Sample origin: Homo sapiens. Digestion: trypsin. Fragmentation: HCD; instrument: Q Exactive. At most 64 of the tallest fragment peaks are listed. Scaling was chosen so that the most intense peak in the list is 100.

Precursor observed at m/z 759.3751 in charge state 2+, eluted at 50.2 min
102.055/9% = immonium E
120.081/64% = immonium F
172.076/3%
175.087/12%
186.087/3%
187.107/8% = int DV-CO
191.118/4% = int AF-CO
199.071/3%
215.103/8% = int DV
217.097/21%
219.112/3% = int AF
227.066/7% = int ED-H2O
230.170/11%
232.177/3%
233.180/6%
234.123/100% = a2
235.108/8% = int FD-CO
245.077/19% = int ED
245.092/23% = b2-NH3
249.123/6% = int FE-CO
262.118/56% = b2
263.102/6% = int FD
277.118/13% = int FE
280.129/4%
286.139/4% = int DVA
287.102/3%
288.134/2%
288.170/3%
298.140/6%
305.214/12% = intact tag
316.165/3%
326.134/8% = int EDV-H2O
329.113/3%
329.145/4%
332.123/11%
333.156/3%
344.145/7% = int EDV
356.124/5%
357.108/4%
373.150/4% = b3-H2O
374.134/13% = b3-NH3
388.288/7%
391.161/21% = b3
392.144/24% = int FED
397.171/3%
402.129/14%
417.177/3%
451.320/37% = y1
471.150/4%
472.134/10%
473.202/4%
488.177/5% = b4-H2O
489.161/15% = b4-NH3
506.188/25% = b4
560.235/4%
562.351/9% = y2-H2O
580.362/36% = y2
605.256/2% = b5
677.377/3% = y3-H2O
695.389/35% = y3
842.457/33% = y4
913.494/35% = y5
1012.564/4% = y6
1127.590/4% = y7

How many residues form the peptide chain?
It contains 10 residues.

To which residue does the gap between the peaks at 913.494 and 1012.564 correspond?
It works out to 99.070, which fits valine (V) (residue mass 99.068).

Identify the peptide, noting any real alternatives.
NFEDVAFDEK[TMTpro]
Confidence in the match: 99%
Alternative assignments: nothing close

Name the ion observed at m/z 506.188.
The m/z 506.188 peak is b4, meaning the first 4 residues (NFED), charge 1+.

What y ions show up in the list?
y1, y2, y3, y4, y5, y6 and y7.